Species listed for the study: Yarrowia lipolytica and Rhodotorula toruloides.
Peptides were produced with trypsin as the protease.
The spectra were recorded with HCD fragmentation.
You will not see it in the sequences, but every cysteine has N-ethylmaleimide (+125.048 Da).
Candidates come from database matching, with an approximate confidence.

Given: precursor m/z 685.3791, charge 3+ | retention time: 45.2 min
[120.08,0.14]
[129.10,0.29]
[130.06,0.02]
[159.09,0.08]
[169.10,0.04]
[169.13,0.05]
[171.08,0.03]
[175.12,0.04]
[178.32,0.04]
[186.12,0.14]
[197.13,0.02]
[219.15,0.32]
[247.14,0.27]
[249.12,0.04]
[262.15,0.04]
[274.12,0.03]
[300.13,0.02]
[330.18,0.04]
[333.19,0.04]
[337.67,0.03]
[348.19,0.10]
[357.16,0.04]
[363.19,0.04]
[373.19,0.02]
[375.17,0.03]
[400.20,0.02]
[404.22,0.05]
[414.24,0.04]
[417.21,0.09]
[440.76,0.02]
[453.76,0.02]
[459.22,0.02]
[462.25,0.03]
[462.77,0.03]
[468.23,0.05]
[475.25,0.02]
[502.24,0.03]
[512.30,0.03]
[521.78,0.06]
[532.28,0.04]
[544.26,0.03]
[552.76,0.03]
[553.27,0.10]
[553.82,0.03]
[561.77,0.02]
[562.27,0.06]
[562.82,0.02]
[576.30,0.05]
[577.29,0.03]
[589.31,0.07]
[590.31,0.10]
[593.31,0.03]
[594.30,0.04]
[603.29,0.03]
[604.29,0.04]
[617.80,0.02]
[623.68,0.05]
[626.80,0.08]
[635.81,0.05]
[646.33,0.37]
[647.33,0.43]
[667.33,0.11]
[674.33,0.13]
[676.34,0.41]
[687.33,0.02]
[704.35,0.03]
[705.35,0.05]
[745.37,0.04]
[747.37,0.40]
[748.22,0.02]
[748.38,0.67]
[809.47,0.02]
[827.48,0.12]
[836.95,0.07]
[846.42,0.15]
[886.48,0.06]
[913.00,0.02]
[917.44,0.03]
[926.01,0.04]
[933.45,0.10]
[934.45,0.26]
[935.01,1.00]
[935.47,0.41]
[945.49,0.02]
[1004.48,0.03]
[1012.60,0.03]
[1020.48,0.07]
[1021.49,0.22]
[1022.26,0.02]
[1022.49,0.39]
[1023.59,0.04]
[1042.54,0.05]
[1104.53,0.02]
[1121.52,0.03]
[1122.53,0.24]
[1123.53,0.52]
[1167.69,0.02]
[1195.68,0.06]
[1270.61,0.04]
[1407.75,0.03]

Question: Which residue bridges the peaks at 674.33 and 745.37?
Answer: Peak-to-peak difference 71.04; matches alanine (A), residue mass 71.04.

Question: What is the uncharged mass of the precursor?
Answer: The expression (m/z − 1.00728) × 3 evaluates to 2053.115 Da.

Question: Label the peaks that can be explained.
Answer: {"y3 +TDK": 363.19, "y4 +V": 462.25, "y6 +PD": 674.33, "y6^2": 337.67, "y7 +A": 745.37, "y7^2": 373.19, "y8 +T": 846.42, "y9 +V": 945.49, "y10 +P": 1042.54, "y10^2": 521.78, "y15^2": 836.95, "y16^2 +V": 886.48, "y17^2 +P": 935.01, "y17^3": 623.68, "b2 +GK": 186.12, "b9": 1012.60, "y1-18": 129.10, "y17-18^2": 926.01, "b2-17": 169.10}

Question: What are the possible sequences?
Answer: GKPVIRPYTPVTAPDVTDK
Probability correct: 0.99
Also possible: -
Probably co-isolated: VFTSWTGGGAAASR, charge 2, m/z 684.34; its peaks: y1 175.12, b2 247.14, y2 262.15, y3 333.19, b3 348.19, y4 404.22, y6 532.28, y7 589.31, y8 646.33, y9 747.37, y10 933.45, y11 1020.48, y12 1121.52